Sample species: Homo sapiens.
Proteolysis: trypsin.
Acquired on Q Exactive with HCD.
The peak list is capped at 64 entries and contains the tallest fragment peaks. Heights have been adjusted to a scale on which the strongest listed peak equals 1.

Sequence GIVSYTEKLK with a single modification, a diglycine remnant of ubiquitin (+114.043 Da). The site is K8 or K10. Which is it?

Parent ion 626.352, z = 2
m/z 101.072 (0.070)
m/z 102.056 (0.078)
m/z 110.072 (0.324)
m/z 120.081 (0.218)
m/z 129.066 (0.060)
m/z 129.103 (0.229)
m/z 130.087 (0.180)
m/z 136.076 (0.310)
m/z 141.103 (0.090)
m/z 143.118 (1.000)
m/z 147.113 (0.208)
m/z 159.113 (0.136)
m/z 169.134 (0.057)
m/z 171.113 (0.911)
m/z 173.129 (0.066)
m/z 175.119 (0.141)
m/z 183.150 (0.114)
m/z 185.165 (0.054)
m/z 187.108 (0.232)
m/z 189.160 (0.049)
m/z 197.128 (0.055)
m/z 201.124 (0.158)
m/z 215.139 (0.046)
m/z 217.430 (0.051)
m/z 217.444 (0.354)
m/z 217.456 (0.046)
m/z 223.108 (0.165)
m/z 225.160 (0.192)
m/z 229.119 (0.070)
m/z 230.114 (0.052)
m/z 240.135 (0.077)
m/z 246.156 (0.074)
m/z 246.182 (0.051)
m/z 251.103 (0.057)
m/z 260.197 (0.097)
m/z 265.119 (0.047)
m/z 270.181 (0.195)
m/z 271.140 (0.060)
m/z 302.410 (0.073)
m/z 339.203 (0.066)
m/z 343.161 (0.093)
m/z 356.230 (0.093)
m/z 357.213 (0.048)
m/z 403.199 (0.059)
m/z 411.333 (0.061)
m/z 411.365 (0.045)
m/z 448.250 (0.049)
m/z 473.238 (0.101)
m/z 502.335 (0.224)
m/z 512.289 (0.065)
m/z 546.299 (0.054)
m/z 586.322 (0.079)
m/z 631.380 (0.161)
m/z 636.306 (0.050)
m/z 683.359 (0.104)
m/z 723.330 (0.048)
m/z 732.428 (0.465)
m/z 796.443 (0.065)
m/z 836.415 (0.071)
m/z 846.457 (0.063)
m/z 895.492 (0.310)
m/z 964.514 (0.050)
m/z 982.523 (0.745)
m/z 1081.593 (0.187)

With the modification on K8 there is a fit to y(1) at 147.113 and y(2) at 260.197; with it on K10 there is not. GIVSYTEK[+114.0429]LK, modified at K8.

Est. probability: 99%
Fragment annotation: 143.118 is a(2) | 171.113 is b(2) | 982.523 is y(7) | 732.428 is y(5) | 136.076 is immonium Y | 895.492 is y(6) | 187.108 is internal VS | 129.103 is y(1)-H2O | 502.335 is y(3) | 147.113 is y(1) | 270.181 is b(3) | 1081.593 is y(8) | 130.087 is y(1)-NH3 | 223.108 is internal SY-CO | 631.380 is y(4) | 159.113 is internal VS-CO | 473.238 is internal TEK[+114.0429] | 260.197 is y(2) | 356.230 is internal K[+114.0429]L | 586.322 is internal TEK[+114.0429]L | 102.056 is immonium E | 339.203 is b(4)-H2O | 251.103 is internal SY | 964.514 is y(7)-H2O | 448.250 is y(6)²⁺ | 357.213 is b(4) | 265.119 is internal YT